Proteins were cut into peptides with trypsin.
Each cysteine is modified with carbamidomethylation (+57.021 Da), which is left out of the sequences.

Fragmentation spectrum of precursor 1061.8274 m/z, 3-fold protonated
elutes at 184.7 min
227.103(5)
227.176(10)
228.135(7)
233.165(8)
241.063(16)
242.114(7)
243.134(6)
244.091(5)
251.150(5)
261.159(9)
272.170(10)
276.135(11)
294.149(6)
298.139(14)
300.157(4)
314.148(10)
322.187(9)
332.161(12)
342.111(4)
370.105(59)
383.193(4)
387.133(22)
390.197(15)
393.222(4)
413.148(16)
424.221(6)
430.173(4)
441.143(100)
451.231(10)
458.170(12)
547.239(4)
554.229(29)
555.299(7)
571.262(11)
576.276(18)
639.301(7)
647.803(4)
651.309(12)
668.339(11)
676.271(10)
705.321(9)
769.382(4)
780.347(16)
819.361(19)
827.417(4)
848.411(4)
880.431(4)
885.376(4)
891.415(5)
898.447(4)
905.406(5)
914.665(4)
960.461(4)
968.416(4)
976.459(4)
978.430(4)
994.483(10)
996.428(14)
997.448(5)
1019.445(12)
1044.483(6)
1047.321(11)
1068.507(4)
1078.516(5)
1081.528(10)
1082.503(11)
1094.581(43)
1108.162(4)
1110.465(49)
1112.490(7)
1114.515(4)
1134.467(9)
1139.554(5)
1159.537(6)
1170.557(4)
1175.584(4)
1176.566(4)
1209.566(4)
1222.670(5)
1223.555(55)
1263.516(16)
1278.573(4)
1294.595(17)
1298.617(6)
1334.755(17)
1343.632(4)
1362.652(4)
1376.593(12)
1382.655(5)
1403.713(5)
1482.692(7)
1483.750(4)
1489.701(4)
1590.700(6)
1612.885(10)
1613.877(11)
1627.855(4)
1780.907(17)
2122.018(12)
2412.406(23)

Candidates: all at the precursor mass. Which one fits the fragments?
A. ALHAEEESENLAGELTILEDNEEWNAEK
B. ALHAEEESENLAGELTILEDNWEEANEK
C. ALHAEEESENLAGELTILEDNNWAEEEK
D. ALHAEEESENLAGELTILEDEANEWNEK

Candidate D: ALHAEEESENLAGELTILEDEANEWNEK.

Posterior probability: 0.99
Ions assigned:
mz,ion
390.197,y3
576.276,y4
705.321,y5
819.361,y6
1019.445,y8
1134.467,y9
1263.516,y10
1376.593,y11
1489.701,y12
1590.700,y13
322.187,b3
393.222,b4
651.309,b6
780.347,b7
996.428,b9
1110.465,b10
1223.555,b11
1294.595,b12
647.803,b12^2
978.430,b9-H2O
300.157,int(GEL)
430.173,int(NEW)
451.231,int(LHAE)